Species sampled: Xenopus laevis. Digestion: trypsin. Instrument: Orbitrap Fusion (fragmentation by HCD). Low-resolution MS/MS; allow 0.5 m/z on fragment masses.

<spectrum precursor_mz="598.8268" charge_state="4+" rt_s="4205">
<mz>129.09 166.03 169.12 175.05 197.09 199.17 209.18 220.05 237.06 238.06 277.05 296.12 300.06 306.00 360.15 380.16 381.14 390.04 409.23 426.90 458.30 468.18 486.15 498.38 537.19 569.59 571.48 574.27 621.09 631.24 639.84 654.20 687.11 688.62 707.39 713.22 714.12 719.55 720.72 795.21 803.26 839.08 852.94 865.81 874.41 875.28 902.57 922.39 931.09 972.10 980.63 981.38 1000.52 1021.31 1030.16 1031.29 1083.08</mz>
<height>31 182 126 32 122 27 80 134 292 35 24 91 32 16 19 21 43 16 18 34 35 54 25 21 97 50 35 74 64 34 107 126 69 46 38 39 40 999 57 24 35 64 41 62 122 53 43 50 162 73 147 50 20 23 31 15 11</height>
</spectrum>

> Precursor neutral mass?
Applying (m/z − 1.00728) × 4 yields 2391.278 Da.

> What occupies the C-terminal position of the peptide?
Arginine, symbol R.

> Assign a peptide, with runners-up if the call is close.
#1 VHPVVLAAIVDSFERRNEGAGR (99%)

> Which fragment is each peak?
175.05,y1
209.18,a2
237.06,b2
360.15,y4
380.16,y7^2+
458.30,y8^2+
639.84,y11^2+
654.20,y18^3+
719.55,y20^3+
839.08,y15^2+
874.41,y16^2+
931.09,y17^2+
980.63,y18^2+
1030.16,y19^2+

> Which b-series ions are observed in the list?
b2.

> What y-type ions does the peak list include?
y1, y4, y7, y8, y11, y15, y16, y17, y18, y19 and y20.

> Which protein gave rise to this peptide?
Eukaryotic translation initiation factor 3 subunit F (EIF3F, A0A248RGK4), residues 22 to 43 (not unique: other genes encoding it, 3).